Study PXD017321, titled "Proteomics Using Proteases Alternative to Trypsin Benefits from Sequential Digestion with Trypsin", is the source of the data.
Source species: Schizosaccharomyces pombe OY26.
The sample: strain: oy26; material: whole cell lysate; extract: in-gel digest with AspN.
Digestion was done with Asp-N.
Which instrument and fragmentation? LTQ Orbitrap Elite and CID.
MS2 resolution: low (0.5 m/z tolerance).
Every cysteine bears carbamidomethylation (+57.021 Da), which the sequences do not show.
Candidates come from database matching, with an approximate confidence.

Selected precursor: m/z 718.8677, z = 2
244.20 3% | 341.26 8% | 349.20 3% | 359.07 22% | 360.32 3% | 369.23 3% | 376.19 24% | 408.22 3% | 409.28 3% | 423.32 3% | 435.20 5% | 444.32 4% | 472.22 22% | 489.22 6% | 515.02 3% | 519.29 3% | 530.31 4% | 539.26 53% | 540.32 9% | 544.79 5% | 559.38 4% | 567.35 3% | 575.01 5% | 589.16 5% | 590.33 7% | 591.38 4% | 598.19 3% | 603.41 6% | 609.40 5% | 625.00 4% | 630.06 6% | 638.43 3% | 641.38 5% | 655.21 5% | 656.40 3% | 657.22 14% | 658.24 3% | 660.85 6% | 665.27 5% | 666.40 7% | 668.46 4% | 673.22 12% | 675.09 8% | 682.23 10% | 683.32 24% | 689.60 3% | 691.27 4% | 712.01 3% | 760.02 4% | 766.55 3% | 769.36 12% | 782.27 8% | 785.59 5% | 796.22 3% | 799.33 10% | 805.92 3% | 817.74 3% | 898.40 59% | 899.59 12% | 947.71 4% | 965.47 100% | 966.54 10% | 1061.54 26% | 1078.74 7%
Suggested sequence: DGWIPVMVYPFI (99%)
Modifications: none
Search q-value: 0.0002
Protein match: Alpha-1,2-mannosyltransferase alg9 (alg9, Q9P7Q9)
Protein positions: 519-530
Measured neutral mass: 1435.721 Da
What each peak is:
  359.07 b3
  376.19 y3
  472.22 b4
  539.26 y4
  540.32 y4 iso1
  638.43 y5
  769.36 y6
  799.33 b7
  898.40 b8
  899.59 b8 iso1
  965.47 y8
  966.54 y8 iso1
  1061.54 b9